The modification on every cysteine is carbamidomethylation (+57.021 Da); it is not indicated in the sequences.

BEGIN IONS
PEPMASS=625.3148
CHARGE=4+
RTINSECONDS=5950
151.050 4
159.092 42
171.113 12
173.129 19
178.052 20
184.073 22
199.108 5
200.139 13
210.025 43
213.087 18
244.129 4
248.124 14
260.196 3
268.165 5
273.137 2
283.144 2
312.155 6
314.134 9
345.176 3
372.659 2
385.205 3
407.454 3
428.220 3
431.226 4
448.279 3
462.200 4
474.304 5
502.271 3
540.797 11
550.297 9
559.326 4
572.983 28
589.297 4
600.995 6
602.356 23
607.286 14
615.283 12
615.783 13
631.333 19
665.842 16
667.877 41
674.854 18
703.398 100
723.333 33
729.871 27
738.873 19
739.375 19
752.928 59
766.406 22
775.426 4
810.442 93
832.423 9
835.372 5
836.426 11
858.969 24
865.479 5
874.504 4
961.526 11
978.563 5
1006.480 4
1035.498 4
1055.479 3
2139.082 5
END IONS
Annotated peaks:
y2 +TQ: 248.124
y6: 723.333
y7 +I: 836.426
y18^3+: 739.375
b5: 559.326
b8 +TTI: 874.504
b9 +S: 961.526
b11^2+ +HY: 631.333
b12^2+ +S: 674.854
b13^2+ +Q: 738.873
y4-18: 462.200
b10-18^2+: 540.797
b12-18^2+: 665.842
b13-18^2+: 729.871
internal PGL: 268.165
internal DKT: 345.176
internal PGLY: 431.226
immonium W: 159.092
Interpretation: KPGLYTTISHYSQWIDKTMTQ
Confidence: firm, 99%
Modifications: none
Monoisotopic mass: 2497.2311 Da
Precursor mass error: -0.4 ppm
Explained intensity: 27%
Protein: trypsin (LOC101448046, M4V2E4)
Taxon: Salmo salar
Precursor neutral mass: 2497.230 Da
Stretches of unproven order: K1-G3, L4-Y5, T6-I8, H10-Y11, D16-M19, T20-Q21

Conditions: This one is from Salmo salar. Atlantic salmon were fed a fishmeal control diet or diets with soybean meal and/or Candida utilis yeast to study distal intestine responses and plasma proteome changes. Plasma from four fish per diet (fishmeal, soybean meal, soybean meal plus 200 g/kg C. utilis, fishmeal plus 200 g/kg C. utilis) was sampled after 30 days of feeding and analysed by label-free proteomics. The digestion used trypsin. For these measurements the instrument was Q Exactive.